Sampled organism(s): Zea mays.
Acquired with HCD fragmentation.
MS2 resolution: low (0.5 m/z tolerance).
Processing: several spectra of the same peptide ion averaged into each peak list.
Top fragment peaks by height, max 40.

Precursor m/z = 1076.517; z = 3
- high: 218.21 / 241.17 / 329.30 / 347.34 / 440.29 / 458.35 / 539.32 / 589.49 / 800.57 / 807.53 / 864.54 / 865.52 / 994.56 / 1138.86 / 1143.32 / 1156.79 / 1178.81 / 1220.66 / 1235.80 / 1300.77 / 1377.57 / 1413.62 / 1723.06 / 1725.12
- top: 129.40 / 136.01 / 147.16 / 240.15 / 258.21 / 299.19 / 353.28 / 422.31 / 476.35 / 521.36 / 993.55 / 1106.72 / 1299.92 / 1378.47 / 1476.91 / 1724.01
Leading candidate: EQISVLQLAHEDLQN[Deamidated]SNSNLEM[Oxidation]QLEEAK (unlikely); else EQISVLQLAHEDLQNSN[Deamidated]SNLEM[Oxidation]QLEEAK (unlikely); else EQISVLQLAHEDLQ[Deamidated]NSNSNLEM[Oxidation]QLEEAK (unlikely); else EQISVLQLAHEDLQNSNSN[Deamidated]LEM[Oxidation]QLEEAK (unlikely)
Peak identities, assuming the first: 147.16 y1, 218.21 y2, 258.21 b2, 347.34 y3, 353.28 b3-18, 440.29 b4-18, 458.35 b4, 476.35 y4, 589.49 y5, 864.54 y7, 993.55 y8, 994.56 y8+i, 1106.72 y9, 1220.66 y10, 1476.91 b13